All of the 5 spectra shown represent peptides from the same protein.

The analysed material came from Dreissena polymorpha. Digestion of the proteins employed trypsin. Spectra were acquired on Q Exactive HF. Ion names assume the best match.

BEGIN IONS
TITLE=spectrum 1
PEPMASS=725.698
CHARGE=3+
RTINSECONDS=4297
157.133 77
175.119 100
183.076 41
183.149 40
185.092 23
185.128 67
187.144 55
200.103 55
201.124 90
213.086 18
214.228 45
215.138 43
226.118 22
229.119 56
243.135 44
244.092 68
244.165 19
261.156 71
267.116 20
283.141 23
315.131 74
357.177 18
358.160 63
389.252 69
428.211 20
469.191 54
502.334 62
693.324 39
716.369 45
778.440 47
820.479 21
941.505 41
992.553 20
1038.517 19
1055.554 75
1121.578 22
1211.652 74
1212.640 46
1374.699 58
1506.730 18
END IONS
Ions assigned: 157.13 [a2], 185.13 [b2], 261.16 [y2], 315.13 [int. AQD], 357.18 [int. QDL], 358.16 [int. DLE], 389.25 [y3], 428.21 [b4], 502.33 [y4], 778.44 [y6], 941.51 [y7], 1038.52 [y8-17], 1055.55 [y8], 1211.65 [y10], 1374.70 [y11]
Suggested sequence: IAQDLEMYGVNYFEIKNK, 99%

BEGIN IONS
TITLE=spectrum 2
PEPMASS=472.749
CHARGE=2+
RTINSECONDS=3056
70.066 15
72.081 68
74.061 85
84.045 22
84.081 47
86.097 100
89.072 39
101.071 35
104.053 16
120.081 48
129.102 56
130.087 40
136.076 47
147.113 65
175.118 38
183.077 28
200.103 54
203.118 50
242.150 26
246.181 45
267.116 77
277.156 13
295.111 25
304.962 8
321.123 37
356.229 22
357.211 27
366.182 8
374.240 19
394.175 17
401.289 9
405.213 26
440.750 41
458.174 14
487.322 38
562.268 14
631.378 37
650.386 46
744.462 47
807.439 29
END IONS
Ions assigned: 72.08 [imm(V)], 84.05 [imm(Q-17)], 84.08 [imm(K-17)], 86.10 [imm(L/I)], 101.07 [imm(Q)], 104.05 [imm(M)], 120.08 [imm(F)], 129.10 [y1-18], 130.09 [y1-17], 136.08 [imm(Y)], 147.11 [y1], 242.15 [int. LQ], 246.18 [y2], 267.12 [a2], 277.16 [int. YL], 295.11 [b2], 356.23 [y3-18], 357.21 [y3-17], 374.24 [y3], 394.18 [b3-64], 405.21 [int. YLQ], 440.75 [parent-64^2], 458.17 [b3], 487.32 [y4], 650.39 [y5]
Suggested sequence: M(ox)FYLQVK, 99%

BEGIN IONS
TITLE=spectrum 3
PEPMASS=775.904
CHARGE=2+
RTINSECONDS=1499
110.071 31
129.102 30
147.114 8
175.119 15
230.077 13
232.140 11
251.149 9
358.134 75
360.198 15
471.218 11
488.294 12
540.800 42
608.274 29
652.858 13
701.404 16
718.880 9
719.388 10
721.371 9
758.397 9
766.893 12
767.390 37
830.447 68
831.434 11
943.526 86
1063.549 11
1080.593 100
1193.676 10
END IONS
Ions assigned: 110.07 [imm(H)], 175.12 [y1], 230.08 [b2], 232.14 [y2], 251.15 [int. LH], 358.13 [b3], 360.20 [y3], 471.22 [b4], 488.29 [y4], 540.80 [y9^2], 608.27 [b5], 652.86 [y11-17^2], 701.40 [y6], 718.88 [y12^2], 719.39 [y12^2 M+1], 721.37 [b6], 766.89 [parent-18^2], 767.39 [parent-17^2], 830.45 [y7], 943.53 [y8], 1063.55 [y9-17], 1080.59 [y9], 1193.68 [y10]
Suggested sequence: NDQLHLENVKQGR, 99%

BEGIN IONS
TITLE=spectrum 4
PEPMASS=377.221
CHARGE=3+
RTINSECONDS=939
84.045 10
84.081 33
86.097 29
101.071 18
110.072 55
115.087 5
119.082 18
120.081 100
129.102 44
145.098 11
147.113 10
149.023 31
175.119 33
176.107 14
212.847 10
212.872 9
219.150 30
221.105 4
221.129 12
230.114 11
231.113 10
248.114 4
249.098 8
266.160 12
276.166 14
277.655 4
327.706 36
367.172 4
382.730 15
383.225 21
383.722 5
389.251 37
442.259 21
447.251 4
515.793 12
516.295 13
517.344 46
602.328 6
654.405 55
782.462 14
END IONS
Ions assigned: 84.05 [imm(Q-17)], 84.08 [imm(K-17)], 86.10 [imm(L/I)], 101.07 [imm(Q)], 110.07 [imm(H)], 120.08 [imm(F)], 175.12 [y1], 219.15 [a2], 230.11 [int. TQ], 266.16 [int. HK], 276.17 [y2], 327.71 [y5^2], 367.17 [int. TQH], 382.73 [y6-18^2], 383.23 [y6-17^2], 389.25 [y3], 442.26 [y7^2], 515.79 [y8^2], 516.30 [y8^2 M+1], 517.34 [y4], 654.41 [y5], 782.46 [y6]
Suggested sequence: VFTQHKLTR, 99%

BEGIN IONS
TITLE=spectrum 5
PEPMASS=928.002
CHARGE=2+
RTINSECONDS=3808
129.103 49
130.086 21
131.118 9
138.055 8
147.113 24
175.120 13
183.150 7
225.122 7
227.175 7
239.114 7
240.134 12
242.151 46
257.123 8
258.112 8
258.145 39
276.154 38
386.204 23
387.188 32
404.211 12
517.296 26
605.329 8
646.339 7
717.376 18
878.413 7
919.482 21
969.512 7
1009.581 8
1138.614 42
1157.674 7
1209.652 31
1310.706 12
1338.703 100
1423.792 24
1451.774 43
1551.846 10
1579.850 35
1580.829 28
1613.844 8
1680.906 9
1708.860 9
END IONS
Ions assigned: 129.10 [y1-18], 130.09 [y1-17], 147.11 [y1], 225.12 [b2-17], 242.15 [b2], 257.12 [int. QQ], 258.15 [y2-18], 276.15 [y2], 386.20 [y3-18], 387.19 [y3-17], 404.21 [y3], 517.30 [y4], 605.33 [b10^2], 646.34 [y5], 717.38 [y6], 919.48 [parent-17^2], 1009.58 [b8], 1138.61 [b9], 1209.65 [b10], 1310.71 [a11], 1338.70 [b11], 1423.79 [a12], 1451.77 [b12], 1551.85 [a13], 1579.85 [b13], 1613.84 [y13], 1708.86 [b14]
Suggested sequence: LQQQLRELEAELQEK, 99%

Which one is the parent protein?
FERM domain-containing protein (DPMN_055454, A0A9D4CQT9).

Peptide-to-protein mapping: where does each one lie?
MFYLQVK (101-107), VFTQHKLTR (157-165), IAQDLEMYGVNYFEIKNK (194-211), LQQQLRELEAELQEK (507-521), NDQLHLENVKQGR (530-542).

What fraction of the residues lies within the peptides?
62 of 566 residues, which is 11%.